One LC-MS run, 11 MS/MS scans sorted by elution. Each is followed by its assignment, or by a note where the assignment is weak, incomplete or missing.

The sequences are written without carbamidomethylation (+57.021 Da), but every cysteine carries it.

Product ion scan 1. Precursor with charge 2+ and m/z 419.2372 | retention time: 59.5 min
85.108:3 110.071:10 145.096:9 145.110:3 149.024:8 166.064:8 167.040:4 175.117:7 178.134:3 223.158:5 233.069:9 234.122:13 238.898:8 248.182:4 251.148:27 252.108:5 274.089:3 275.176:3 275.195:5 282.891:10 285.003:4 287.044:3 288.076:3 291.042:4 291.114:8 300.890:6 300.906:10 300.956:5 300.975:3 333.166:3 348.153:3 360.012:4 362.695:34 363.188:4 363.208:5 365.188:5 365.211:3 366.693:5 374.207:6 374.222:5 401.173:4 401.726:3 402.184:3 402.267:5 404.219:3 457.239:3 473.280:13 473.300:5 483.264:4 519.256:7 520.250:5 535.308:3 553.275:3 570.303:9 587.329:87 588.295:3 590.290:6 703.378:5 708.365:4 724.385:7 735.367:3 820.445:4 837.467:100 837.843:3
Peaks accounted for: y_1 +R 175.117; y_3 +AQ 374.207; y_4 +V 473.280; y_5 +N 587.329; y_6 +H 724.385; y_6++ 362.695; b_2 +IH 251.148; b_3 +N 365.188; b_5 +VA 535.308; y_5-NH3 570.303; a_2 223.158; parent 837.467; imm. H 110.071
Suggested sequence: IHNVAQR - 0.99
Modifications: none | Matched intensity: 56% | Protein: Aspartokinase (lysC, O25827)

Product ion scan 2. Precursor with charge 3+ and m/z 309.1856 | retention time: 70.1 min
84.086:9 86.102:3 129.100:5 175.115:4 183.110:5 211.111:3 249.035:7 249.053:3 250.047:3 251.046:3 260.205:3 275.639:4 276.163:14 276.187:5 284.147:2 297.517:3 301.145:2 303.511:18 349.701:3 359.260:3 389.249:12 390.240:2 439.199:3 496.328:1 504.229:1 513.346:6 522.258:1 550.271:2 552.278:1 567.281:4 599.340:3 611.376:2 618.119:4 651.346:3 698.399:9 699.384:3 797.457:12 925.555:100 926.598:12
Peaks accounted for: y_3 +VLK 359.260; y_4 +H 496.328; y_6++ +SD 349.701; y_7 +V 797.457; b_5 567.281; b_5++ 284.147; b_5-NH3 550.271; b_5-NH3++ 275.639; parent-NH3+++ 303.511
Suggested sequence: KVSDHVLK - 0.85
Modifications: none | Matched intensity: 18%

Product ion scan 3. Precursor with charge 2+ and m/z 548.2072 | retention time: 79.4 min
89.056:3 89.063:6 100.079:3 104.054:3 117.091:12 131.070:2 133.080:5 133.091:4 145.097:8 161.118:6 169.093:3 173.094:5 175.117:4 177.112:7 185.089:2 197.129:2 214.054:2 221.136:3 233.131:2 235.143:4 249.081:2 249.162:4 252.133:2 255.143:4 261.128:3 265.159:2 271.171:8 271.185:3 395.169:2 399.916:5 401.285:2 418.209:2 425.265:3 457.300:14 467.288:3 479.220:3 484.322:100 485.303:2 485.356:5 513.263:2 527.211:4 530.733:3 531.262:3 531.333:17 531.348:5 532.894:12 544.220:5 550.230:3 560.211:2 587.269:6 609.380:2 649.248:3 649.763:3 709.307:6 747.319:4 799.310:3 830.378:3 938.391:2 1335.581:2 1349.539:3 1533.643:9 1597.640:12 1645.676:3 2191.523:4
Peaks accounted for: none made
Suggested sequence: no confident match

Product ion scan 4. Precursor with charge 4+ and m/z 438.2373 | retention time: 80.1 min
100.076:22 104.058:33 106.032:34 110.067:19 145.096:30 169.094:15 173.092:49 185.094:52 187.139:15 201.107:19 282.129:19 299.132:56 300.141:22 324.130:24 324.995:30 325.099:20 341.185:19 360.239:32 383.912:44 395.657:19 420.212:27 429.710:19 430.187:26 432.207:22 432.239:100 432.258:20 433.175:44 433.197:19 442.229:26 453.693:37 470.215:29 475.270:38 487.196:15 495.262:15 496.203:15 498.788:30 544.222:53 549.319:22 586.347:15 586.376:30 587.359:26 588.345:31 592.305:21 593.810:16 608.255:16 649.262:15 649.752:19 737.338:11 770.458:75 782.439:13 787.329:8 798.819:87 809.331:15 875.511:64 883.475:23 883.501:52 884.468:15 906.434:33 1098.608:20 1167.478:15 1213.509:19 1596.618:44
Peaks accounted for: none made
Suggested sequence: no peptide assigned

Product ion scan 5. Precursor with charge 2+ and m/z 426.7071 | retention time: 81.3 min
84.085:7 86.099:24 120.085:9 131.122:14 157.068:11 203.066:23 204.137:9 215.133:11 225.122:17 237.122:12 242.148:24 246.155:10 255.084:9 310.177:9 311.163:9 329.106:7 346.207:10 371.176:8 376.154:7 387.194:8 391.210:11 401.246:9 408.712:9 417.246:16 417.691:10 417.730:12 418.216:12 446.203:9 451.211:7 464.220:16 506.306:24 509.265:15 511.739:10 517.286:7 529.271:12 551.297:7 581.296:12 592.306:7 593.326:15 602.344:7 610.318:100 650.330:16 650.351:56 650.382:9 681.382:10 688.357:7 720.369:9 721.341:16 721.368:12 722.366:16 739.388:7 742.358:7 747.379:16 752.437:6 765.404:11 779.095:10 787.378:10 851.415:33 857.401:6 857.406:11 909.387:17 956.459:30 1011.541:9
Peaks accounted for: y_2 +YK 310.177; y_4 +PV 506.306; y_5 +S 593.326; y_6 +G 650.351; b_2 +SD 203.066; y_7-H2O 747.379; b_4-H2O 329.106
Suggested sequence: SDGSPVYK - 0.65

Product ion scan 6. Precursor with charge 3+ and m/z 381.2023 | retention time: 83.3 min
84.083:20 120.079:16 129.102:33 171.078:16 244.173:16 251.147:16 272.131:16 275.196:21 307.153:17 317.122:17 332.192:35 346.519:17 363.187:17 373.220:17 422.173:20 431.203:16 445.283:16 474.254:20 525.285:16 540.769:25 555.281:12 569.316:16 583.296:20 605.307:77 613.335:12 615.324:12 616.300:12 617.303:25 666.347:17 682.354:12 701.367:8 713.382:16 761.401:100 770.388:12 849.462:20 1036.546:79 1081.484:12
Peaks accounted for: none made
Suggested sequence: unassigned

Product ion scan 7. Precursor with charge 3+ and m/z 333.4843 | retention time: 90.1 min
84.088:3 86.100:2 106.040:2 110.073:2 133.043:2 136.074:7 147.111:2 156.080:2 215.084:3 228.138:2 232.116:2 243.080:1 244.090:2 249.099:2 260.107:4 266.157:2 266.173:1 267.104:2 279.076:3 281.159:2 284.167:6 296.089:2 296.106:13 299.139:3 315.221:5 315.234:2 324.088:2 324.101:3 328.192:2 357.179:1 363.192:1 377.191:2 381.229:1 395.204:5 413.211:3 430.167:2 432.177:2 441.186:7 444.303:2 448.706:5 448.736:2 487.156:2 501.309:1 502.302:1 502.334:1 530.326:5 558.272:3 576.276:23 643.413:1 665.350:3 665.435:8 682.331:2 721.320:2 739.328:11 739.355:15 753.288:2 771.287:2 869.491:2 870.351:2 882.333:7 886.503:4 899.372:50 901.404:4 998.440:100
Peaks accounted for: y_1 +K 147.111; y_2 +H 284.167; y_3 +E 413.211; y_4 +Y 576.276; y_5 +Y 739.328; y_6 +C 899.372; b_2 +VC 260.107; y_2-H2O 266.157; y_3-H2O 395.204; y_4-H2O 558.272; y_5-H2O 721.320; y_6-NH3 882.333; y_6-H2O++ 441.186; int YEH 430.167; imm. H 110.073; imm. C(cam) 133.043; imm. Y 136.074
Suggested sequence: VCYYEHK - 0.99
Modifications: only the fixed ones | Matched intensity: 37%

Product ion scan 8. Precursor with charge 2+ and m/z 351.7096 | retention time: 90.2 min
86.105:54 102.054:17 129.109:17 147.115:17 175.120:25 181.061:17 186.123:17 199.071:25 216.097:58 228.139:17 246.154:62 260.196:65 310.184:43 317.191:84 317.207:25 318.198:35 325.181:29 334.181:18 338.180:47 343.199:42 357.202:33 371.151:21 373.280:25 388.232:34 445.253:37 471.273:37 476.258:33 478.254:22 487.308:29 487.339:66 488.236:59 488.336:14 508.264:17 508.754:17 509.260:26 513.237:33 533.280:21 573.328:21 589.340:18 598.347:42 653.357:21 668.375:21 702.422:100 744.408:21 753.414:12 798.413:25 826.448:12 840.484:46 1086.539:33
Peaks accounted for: none made
Suggested sequence: no reliable match

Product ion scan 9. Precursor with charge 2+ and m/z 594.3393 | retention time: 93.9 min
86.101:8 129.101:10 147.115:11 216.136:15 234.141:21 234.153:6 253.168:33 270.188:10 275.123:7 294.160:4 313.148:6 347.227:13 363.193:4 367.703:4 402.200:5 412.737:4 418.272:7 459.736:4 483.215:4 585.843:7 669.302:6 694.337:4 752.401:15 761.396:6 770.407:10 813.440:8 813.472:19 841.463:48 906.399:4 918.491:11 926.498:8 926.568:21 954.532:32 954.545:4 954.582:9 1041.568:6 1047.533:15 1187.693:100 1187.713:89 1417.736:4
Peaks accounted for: y_1 +K 147.115; y_2 +S 234.141; y_3 +L 347.227; y_4 +A 418.272; b_6 770.407; b_7 +A 841.463; b_8 +L 954.532; b_9 +S 1041.568; y_1-H2O 129.101; y_2-H2O 216.136; b_6-H2O 752.401
Suggested sequence: EERLKNALSK - 0.65

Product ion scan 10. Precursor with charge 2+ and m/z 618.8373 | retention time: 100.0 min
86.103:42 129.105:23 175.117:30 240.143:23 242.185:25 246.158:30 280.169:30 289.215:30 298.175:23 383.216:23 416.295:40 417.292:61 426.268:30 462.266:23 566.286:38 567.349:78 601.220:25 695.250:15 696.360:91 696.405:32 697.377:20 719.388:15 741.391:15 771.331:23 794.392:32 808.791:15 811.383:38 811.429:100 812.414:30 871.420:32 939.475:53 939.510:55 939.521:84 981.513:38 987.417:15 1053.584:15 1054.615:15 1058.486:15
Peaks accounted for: y_1 +R 175.117; y_2 +A 246.158; y_3 +H 383.216; y_8 939.510; b_3 +SPL 298.175; b_4 +K 426.268; b_7 +DEA 741.391; y_7-NH3 794.392; b_3-H2O 280.169
Suggested sequence: SPLKDEAIHAR - 0.98
Modifications: none | Matched intensity: 20%

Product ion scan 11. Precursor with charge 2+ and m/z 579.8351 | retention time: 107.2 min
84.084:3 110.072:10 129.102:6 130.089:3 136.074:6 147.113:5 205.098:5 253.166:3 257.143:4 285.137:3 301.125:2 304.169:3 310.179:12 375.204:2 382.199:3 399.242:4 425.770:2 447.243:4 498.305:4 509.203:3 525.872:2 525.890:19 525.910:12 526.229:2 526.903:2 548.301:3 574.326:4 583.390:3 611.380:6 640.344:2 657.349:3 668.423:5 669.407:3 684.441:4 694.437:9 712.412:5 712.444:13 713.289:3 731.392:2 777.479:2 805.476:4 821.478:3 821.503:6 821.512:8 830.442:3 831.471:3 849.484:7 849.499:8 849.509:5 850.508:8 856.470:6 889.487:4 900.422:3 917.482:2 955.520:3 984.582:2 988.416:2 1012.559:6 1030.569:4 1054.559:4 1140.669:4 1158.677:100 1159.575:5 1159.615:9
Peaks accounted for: y_1 +K 147.113; y_2 +Y 310.179; y_3 +H 447.243; y_7 889.487; b_3 +LRE 399.242; b_4 +V 498.305; b_5 +I 611.380; b_6 +T 712.444; b_7 +H 849.499; b_8 +Y 1012.559; y_1-H2O 129.102; y_1-NH3 130.089; b_2-NH3 253.166; b_6-H2O 694.437; b_7-H2O 831.471; a_6 684.441; a_7 821.503; parent 1158.677; imm. H 110.072; imm. Y 136.074; b_7 isotope 850.508
Suggested sequence: LREVITHYK - 0.99
Modifications: none | Matched intensity: 56% | Protein: Serine--tRNA ligase (serS, P56458)

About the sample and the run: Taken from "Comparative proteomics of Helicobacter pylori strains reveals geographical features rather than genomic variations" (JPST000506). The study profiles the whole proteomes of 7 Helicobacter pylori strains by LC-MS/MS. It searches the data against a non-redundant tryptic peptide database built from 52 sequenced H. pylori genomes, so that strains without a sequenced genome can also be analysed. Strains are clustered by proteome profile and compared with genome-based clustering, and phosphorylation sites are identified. Proteolytic enzyme: trypsin.